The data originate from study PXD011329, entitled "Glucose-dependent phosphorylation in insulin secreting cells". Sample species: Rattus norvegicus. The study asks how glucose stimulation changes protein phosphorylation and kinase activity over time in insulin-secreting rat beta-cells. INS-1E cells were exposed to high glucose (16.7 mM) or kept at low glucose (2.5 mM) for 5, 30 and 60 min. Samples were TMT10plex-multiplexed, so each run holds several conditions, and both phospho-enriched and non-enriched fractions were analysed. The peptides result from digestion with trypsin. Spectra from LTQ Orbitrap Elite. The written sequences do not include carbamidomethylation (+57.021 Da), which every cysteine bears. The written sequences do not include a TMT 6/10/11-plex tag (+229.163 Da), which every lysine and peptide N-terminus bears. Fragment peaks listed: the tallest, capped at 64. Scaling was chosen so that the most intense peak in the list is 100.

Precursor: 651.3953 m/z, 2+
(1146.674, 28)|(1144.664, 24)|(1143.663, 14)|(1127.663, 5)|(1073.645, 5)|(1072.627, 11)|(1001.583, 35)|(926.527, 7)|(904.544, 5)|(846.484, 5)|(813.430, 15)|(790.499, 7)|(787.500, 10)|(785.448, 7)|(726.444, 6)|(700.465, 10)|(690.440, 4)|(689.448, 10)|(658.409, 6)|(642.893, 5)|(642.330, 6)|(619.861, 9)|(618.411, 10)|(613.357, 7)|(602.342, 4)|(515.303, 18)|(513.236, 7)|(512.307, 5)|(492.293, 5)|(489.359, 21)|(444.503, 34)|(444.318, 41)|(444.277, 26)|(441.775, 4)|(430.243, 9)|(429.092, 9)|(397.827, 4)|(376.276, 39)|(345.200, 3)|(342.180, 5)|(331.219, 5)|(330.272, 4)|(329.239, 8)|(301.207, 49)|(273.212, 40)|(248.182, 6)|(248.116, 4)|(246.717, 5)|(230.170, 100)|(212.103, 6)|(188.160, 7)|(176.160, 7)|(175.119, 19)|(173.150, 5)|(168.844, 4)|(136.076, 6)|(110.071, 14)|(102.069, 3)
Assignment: APNTAELK
How sure: 99%
PTMs: only the fixed ones
Molecular formula: C52[13C]8H102N12[15N]2O17
Cleavages seen: 7 of 7
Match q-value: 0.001
Protein match: Transcription factor p65 (Rela, Q7TQN4)
Order taken from the database: none
What each peak is:
cleaved tag: 230.17
a1: 273.21
b1: 301.21
y1: 376.28
y2: 489.36
y7-H2O++: 492.29
b3: 512.31
int PNTAE: 513.24
b4: 613.36
y3: 618.41
precursor-NH3++: 642.89
y4: 689.45
a6: 785.45
y5: 790.50
b6: 813.43
y6: 904.54
b7: 926.53
y7: 1001.58